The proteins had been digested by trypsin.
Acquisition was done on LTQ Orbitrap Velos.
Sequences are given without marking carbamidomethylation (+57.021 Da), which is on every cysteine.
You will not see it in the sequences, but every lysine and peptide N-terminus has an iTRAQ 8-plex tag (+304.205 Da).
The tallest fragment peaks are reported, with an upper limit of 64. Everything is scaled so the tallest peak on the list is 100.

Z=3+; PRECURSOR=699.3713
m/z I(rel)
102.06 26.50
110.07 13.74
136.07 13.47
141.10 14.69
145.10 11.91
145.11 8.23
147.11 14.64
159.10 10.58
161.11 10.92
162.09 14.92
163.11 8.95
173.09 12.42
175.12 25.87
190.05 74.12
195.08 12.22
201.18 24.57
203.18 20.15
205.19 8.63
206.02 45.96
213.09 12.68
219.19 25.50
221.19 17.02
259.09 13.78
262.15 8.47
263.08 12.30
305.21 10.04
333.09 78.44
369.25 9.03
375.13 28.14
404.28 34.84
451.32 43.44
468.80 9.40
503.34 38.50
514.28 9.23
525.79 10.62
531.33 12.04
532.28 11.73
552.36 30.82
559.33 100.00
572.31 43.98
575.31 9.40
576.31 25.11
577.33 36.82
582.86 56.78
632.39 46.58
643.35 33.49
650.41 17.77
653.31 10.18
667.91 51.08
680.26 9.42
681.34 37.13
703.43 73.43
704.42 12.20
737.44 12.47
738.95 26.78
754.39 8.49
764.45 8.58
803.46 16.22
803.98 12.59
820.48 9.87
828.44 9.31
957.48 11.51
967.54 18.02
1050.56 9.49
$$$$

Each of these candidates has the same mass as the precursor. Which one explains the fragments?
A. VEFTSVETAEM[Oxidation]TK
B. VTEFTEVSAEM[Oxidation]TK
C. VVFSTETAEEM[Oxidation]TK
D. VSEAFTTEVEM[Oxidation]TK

(C)
Count the b and y ions that match: 5 for A, 4 for B, 9 for C and 4 for D.

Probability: 99%
Explained peaks: 451.32 is y(1), 552.36 is y(2), 828.44 is y(4), 957.48 is y(5), 404.28 is b(1), 503.34 is b(2), 650.41 is b(3), 737.44 is b(4), 967.54 is b(6), 632.39 is b(3)-H2O, 820.48 is b(5)-H2O, 1050.56 is b(7)-H2O, 102.06 is imm. E, 305.21 is cleaved tag